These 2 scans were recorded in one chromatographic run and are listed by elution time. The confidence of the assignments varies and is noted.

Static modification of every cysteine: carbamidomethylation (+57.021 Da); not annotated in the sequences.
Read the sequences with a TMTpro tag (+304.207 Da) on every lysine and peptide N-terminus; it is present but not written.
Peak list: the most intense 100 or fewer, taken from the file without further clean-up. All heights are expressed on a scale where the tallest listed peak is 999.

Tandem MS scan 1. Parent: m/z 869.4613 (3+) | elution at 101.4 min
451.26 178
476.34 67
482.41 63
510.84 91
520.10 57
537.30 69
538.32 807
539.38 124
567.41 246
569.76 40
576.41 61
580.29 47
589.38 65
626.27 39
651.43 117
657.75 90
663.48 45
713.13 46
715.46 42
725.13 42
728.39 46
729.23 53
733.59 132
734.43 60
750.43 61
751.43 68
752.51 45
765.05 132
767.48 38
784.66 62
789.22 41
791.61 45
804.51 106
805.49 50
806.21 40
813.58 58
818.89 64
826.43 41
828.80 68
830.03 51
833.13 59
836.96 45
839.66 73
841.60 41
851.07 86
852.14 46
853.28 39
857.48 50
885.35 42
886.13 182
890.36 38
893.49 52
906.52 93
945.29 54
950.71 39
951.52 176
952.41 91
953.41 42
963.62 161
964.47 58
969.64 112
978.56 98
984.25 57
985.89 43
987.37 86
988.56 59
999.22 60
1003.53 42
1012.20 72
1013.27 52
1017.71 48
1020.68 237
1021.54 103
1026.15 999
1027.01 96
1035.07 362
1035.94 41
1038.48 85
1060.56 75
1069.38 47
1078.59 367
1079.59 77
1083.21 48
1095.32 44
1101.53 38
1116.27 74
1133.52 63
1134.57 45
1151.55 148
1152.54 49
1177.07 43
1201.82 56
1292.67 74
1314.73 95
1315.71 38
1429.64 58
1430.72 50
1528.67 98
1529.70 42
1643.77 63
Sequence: LEWAFSLYDVDGN[-17.0265]GTISK
Posterior probability: 75%
Neutral mass: 2605.362 Da
Annotated peaks:
* 451.26 = y1+
* 538.32 = y2+
* 651.43 = y3+
* 906.52 = y6+
* 963.62 = y7+
* 1078.59 = y8+
* 589.38 = y9++
* 1292.67 = y10+
* 728.39 = y11++
* 804.51 = b4+
* 951.52 = b5+
* 1038.48 = b6+
* 1151.55 = b7+
* 1314.73 = b8+
* 1429.64 = b9+
* 1528.67 = b10+
* 765.05 = b10++
* 1643.77 = b11+
* 851.07 = b12++
* 978.56 = b15++
* 1035.07 = b16++
* 1060.56 = y8-H2O+
* 969.64 = b15-H2O++
* 1026.15 = b16-H2O++
* 539.38 = y2+ isotope
* 805.49 = b4+ isotope
* 952.41 = b5+ isotope
* 964.47 = y7+ isotope
* 1079.59 = y8+ isotope
* 1152.54 = b7+ isotope
* 1315.71 = b8+ isotope
* 1430.72 = b9+ isotope
* 1529.70 = b10+ isotope

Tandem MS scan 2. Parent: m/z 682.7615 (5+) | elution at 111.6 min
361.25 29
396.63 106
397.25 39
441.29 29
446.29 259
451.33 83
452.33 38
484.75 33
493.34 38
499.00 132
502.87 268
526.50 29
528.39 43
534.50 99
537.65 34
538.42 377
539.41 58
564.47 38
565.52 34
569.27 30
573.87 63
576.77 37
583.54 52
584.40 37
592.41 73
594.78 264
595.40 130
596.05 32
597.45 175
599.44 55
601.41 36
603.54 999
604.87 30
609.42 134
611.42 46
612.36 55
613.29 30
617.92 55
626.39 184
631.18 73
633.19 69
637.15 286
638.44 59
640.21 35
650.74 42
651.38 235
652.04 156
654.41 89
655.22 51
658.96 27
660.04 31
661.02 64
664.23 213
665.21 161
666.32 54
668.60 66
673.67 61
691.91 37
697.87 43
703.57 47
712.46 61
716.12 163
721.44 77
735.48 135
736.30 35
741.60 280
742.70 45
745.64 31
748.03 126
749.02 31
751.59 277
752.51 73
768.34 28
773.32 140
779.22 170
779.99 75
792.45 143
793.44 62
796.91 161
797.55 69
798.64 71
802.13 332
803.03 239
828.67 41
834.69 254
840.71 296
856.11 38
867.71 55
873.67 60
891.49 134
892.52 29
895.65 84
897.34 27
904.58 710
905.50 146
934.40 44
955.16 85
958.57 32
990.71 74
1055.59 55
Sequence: MGVEAVIALLEATPDTPACVVSLNGN[+0.9840]HAVR
Posterior probability: 65%
Runners-up: MGVEAVIALLEATPDTPACVVSLN[+0.9840]GNHAVR, 25%
Neutral mass: 3408.771 Da
Annotated peaks for the first candidate:
* 597.45 = y5+
* 654.41 = y6+
* 768.34 = y7+
* 534.50 = y10++
* 748.03 = y14++
* 904.58 = y17++
* 603.54 = y17+++
* 955.16 = y18++
* 741.60 = y21+++
* 779.22 = y22+++
* 840.71 = y24+++
* 493.34 = b2+
* 592.41 = b3+
* 721.44 = b4+
* 792.45 = b5+
* 891.49 = b6+
* 538.42 = b8++
* 802.13 = b13++
* 793.44 = b5+ isotope
* 892.52 = b6+ isotope

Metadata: The sample under study is from Homo sapiens. The proteins were cleaved with trypsin. Spectra from Orbitrap Eclipse, fragmentation method CID. The fragment scans are low resolution (about ±0.5 m/z).